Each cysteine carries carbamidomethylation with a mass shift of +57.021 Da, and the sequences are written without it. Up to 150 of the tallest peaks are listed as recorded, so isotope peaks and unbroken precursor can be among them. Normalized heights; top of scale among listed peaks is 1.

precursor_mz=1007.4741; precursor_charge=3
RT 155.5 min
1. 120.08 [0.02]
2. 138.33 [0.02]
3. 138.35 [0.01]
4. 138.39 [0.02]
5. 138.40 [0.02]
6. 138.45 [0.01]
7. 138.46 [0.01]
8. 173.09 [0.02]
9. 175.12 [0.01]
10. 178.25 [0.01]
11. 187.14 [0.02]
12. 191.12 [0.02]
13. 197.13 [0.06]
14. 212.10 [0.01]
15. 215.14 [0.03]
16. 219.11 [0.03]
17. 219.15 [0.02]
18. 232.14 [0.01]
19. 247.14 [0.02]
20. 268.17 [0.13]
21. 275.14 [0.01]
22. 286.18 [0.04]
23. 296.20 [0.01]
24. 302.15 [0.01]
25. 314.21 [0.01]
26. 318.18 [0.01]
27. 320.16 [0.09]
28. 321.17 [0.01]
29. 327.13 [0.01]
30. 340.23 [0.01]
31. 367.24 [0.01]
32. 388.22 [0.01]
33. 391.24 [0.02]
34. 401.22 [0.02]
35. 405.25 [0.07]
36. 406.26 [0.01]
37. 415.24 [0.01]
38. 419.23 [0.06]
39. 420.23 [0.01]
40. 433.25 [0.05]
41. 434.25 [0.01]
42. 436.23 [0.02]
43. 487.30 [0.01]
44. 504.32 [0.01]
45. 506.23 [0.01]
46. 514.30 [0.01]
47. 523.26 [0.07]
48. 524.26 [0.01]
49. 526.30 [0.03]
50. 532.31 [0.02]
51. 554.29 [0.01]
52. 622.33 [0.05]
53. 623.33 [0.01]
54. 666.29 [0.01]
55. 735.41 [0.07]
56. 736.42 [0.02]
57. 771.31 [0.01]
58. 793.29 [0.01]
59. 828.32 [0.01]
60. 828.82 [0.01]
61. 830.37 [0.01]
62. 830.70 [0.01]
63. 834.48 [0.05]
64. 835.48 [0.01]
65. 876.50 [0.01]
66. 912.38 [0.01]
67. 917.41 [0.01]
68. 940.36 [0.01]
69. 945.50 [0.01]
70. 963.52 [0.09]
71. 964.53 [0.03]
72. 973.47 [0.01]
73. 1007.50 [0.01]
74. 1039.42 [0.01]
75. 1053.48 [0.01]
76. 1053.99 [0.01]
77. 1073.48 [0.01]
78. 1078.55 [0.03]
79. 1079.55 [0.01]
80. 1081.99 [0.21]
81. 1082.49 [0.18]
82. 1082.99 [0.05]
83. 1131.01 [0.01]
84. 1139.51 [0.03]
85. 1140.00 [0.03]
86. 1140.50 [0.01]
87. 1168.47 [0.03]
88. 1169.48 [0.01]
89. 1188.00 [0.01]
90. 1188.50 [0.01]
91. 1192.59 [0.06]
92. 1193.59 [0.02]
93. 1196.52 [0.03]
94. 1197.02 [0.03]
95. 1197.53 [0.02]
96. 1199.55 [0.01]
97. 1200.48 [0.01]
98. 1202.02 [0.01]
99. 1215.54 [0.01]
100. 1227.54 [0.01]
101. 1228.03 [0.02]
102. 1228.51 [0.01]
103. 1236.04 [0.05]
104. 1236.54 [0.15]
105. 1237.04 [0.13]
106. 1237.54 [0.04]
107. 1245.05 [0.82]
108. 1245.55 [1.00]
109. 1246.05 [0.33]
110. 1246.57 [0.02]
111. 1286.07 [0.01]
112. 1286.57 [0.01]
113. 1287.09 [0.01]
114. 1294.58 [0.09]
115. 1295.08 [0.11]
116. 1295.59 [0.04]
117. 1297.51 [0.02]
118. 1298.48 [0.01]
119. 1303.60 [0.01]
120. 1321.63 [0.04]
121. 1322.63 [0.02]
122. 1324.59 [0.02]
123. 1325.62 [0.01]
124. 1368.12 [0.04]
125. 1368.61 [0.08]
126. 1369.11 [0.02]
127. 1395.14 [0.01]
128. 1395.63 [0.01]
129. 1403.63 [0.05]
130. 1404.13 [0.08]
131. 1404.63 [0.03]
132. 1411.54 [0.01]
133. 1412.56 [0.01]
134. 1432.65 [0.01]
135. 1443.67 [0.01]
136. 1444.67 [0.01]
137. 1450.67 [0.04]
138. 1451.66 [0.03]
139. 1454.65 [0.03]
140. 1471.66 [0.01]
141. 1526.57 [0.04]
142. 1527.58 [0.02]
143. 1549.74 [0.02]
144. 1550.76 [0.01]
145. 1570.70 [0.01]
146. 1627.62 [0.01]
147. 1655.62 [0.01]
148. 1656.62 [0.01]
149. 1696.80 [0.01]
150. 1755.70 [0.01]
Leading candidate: no confident match
Measured neutral mass: 3019.400 Da

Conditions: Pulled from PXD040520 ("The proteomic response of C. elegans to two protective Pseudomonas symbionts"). Sample from Caenorhabditis elegans. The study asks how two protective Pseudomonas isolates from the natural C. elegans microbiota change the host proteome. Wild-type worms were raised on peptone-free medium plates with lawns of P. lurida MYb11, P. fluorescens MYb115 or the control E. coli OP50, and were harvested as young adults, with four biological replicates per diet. The sample: material: whole body; genotype: wild type; treatment: Escherichia coli OP50 (control); time: 12 h post L4 (young adult); medium: peptone-free medium plates. The peptides come from proteins digested with trypsin. Instrument = Orbitrap Fusion Lumos; fragmentation = HCD.